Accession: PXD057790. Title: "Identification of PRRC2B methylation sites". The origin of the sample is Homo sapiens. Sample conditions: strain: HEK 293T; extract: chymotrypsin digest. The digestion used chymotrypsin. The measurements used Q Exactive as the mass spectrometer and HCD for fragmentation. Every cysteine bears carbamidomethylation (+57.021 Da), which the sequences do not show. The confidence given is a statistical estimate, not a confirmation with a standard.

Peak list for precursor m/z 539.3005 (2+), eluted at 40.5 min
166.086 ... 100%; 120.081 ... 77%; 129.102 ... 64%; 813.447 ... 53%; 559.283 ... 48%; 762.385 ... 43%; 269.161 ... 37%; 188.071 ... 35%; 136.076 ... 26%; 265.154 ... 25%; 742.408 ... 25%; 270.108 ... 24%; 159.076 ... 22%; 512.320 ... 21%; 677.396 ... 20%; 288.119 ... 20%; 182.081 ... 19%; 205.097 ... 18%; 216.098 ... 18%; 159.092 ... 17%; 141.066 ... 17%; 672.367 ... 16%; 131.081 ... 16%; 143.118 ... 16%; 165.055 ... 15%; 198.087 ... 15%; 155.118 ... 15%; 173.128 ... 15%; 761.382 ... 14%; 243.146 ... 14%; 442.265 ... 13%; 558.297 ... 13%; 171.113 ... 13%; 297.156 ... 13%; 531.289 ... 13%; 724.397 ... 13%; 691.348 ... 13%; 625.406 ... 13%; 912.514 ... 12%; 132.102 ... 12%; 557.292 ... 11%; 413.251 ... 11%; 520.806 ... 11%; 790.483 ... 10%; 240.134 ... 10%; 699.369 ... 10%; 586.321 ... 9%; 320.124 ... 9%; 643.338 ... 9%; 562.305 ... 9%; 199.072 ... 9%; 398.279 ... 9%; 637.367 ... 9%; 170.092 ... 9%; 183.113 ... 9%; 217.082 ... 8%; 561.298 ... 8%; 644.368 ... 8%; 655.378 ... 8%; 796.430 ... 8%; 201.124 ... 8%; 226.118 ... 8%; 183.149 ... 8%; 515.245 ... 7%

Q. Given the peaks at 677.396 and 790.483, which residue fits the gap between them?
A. The difference is 113.087, which corresponds to leucine or isoleucine (L/I), residue mass 113.084.

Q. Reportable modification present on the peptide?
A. No reportable modification.

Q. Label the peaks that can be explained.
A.
* 166.086 = y1
* 265.154 = y2
* 677.396 = y6
* 790.483 = y7
* 159.076 = b2
* 288.119 = b3
* 515.245 = b5
* 643.338 = b6
* 742.408 = b7
* 813.447 = b8
* 912.514 = b9
* 141.066 = b2-H2O
* 270.108 = b3-H2O
* 724.397 = b7-H2O
* 131.081 = a2
* 398.279 = int. KVAV
* 413.251 = int. NKVA
* 120.081 = immonium F

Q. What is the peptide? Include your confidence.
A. ASEINKVAVF (99%)